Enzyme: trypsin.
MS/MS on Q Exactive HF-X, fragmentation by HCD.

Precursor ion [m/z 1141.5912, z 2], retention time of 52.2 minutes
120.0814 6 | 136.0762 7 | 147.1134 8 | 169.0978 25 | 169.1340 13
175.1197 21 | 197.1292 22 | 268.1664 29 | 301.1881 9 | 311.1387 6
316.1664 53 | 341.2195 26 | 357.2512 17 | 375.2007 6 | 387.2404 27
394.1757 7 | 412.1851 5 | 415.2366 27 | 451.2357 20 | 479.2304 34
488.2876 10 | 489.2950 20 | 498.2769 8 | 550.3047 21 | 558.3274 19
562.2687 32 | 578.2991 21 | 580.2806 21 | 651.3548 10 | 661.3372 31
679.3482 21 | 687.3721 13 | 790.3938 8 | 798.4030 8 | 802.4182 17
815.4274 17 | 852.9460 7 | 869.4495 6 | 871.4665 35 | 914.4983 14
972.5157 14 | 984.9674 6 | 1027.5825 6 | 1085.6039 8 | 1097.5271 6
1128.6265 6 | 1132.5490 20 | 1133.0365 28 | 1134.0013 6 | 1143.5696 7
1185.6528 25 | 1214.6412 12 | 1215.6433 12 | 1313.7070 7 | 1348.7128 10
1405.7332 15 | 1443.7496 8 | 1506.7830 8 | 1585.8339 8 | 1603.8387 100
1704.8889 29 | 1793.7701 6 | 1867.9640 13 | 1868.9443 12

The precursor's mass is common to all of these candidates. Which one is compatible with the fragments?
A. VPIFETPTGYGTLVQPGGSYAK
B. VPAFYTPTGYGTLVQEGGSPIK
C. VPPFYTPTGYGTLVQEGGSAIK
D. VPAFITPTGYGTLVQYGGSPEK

The answer is B. b and y ions matched in the spectrum: 6 for A, 23 for B, 3 for C and 5 for D.

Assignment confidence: 99%
Annotated peaks:
| m/z | ion |
|---|---|
| 147.11 | y1 |
| 357.25 | y3 |
| 558.33 | y6 |
| 687.37 | y7 |
| 815.43 | y8 |
| 914.50 | y9 |
| 1027.58 | y10 |
| 1128.63 | y11 |
| 1185.65 | y12 |
| 1348.71 | y13 |
| 1405.73 | y14 |
| 1506.78 | y15 |
| 1603.84 | y16 |
| 802.42 | y16++ |
| 1704.89 | y17 |
| 852.95 | y17++ |
| 1867.96 | y18 |
| 197.13 | b2 |
| 268.17 | b3 |
| 415.24 | b4 |
| 578.30 | b5 |
| 679.35 | b6 |
| 1097.53 | b10 |
| 798.40 | y8-NH3 |
| 1585.83 | y16-H2O |
| 661.34 | b6-H2O |
| 169.13 | a2 |
| 387.24 | a4 |
| 550.30 | a5 |
| 651.35 | a6 |
| 169.10 | int. PA |
| 311.14 | int. FY |
| 316.17 | int. PAF |
| 341.22 | int. LVQ |
| 394.18 | int. FYT-H2O |
| 412.19 | int. FYT |
| 479.23 | int. PAFY |
| 580.28 | int. PAFYT |
| 120.08 | imm F |
| 136.08 | imm Y |